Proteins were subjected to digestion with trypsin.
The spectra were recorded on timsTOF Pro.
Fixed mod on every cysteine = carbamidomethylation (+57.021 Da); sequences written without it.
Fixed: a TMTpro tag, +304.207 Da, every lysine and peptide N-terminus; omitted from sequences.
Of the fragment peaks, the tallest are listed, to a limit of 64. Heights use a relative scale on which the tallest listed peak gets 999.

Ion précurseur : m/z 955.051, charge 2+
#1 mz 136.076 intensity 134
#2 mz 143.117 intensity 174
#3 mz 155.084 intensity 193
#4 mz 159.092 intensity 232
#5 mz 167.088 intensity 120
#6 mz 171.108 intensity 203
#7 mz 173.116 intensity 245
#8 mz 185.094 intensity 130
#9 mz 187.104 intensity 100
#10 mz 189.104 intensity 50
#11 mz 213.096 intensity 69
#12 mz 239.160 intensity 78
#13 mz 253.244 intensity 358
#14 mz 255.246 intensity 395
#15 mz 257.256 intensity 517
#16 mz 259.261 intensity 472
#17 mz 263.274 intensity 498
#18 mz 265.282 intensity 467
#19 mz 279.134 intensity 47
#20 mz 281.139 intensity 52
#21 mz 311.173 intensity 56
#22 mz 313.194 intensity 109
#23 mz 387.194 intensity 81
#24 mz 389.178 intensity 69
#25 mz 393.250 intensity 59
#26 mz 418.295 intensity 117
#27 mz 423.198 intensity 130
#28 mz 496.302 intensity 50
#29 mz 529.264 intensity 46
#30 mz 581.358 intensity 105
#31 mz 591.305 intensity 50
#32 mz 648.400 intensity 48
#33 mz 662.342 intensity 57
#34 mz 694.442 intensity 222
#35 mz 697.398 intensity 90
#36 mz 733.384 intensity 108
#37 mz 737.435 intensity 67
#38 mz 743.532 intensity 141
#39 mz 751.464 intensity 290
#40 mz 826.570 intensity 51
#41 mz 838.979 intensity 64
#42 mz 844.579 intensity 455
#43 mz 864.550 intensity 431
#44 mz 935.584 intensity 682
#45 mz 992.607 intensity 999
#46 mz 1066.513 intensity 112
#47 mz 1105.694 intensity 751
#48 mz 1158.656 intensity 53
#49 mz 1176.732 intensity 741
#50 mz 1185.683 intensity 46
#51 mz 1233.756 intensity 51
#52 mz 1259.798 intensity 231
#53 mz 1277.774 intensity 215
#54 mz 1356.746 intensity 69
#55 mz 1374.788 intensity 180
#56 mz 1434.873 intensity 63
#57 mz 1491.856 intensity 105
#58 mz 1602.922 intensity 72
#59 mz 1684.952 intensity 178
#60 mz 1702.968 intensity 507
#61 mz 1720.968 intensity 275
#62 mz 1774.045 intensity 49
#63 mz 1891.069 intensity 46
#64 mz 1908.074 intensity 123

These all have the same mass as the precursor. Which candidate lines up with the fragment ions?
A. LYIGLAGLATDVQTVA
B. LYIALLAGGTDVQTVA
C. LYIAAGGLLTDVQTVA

A

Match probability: 99%
Peak identities: 136.076 imm Y; 418.295 b1; 581.358 b2; 694.442 b3; 751.464 b4; 864.550 b5; 935.584 b6; 992.607 b7; 1105.694 b8; 1176.732 b9; 1277.774 b10; 1374.788 b11-H2O; 1491.856 b12; 1602.922 b13-NH3; 1702.968 b14-H2O; 1720.968 b14